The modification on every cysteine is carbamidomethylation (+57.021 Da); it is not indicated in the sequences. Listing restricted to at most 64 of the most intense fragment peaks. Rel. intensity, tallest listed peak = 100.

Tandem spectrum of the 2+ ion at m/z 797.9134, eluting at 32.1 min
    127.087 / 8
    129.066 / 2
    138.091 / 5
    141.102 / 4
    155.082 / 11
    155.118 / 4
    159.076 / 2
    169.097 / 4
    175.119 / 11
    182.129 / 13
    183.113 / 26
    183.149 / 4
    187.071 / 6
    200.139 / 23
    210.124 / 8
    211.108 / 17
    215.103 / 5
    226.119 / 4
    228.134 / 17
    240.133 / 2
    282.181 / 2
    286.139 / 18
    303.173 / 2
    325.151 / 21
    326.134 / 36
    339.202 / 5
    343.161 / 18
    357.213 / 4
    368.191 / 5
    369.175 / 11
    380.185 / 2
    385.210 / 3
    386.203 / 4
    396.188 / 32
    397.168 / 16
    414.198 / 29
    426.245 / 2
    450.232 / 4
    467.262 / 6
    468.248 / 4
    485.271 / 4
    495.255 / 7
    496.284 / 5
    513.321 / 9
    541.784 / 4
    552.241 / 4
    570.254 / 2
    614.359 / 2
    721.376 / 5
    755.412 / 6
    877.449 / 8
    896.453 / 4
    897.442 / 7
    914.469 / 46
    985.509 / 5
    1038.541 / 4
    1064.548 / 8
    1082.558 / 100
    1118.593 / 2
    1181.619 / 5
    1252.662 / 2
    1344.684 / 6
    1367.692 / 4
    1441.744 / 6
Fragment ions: 141.102 -> internal-PA-28; 159.076 -> internal-DA-28; 169.097 -> internal-PA; 175.119 -> y1; 187.071 -> internal-DA; 200.139 -> a2; 210.124 -> b2-18; 211.108 -> b2-17; 215.103 -> internal-VD; 228.134 -> b2; 286.139 -> internal-VDA; 303.173 -> y2; 325.151 -> b3-18; 326.134 -> b3-17; 339.202 -> internal-PIQ; 343.161 -> b3; 385.210 -> internal-VDAV; 386.203 -> a4; 396.188 -> b4-18; 397.168 -> b4-17; 414.198 -> b4; 495.255 -> b5-18; 496.284 -> y4-17; 541.784 -> y10^2; 570.254 -> internal-PAN(deam)GQT; 614.359 -> y5; 896.453 -> y8-18; 897.442 -> y8-17; 914.469 -> y8; 985.509 -> y9; 1064.548 -> y10-18; 1082.558 -> y10; 1181.619 -> y11; 1252.662 -> y12; 1367.692 -> y13
Proposed sequence: QVDAVPAN(deam)GQTPIQR
How sure: 60%
Could also be: QVDAVPANGQ(deam)TPIQR (35%)
Positional isomers that this scan does not fully resolve.
From protein: Fibronectin (FN1, P02751)

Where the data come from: The biological material was derived from Homo sapiens. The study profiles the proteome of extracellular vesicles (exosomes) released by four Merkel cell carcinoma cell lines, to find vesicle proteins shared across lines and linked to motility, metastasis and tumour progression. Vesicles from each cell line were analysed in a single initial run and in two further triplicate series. Extracellular vesicles isolated from the culture of Merkel cell carcinoma cell lines; proteins digested and analysed by LC-MS/MS on a Q Exactive. Sample conditions: health: Merkel cell carcinoma; material: extracellular vesicles (exosomes) from cell culture; strain: MCC13. The fragmentation method was HCD.